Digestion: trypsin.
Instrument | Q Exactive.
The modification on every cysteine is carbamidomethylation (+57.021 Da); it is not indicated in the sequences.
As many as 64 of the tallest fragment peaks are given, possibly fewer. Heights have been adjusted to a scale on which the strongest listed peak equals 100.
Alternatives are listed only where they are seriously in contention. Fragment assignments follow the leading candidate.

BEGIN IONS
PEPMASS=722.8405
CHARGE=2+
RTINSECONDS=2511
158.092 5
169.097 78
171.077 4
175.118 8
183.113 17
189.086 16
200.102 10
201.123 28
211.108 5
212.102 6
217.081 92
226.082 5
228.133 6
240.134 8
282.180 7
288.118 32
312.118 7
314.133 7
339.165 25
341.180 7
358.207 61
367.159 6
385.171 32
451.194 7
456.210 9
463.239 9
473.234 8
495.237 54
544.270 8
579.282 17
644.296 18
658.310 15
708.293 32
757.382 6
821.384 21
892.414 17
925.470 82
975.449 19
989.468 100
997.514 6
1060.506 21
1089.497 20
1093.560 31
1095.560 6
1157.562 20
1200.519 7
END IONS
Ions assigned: 989.468 is y(8); 217.081 is b(2); 925.470 is y(8)-CH4SO; 169.097 is AP internal; 495.237 is y(8)^2; 288.118 is b(3); 385.171 is b(4); 708.293 is y(5); 1093.560 is y(10)-CH4SO; 821.384 is y(6); 1060.506 is y(9); 1157.562 is y(10); 644.296 is y(5)-CH4SO; 892.414 is y(7); 579.282 is y(10)^2; 189.086 is a(2); 463.239 is y(8)-CH4SO^2; 456.210 is b(5); 175.118 is y(1); 240.134 is APA internal; 282.180 is PAI internal; 451.194 is y(3); 367.159 is b(4)-H2O; 757.382 is y(6)-CH4SO; 158.092 is y(1)-NH3
Top hit: TDAPAPAIQEM[+15.9949]ER
Match confidence: 0.99
Modifications: oxidation on M11 | Monoisotopic mass: 1443.6664 Da | Error: +0.0 ppm | Share of listed intensity explained: 72% | Cleavages seen: 9 of 12 | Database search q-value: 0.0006 | Precursor neutral mass: 1443.666 Da | Order not shown by the fragments: T1-D2, Q9-E10, M11-E12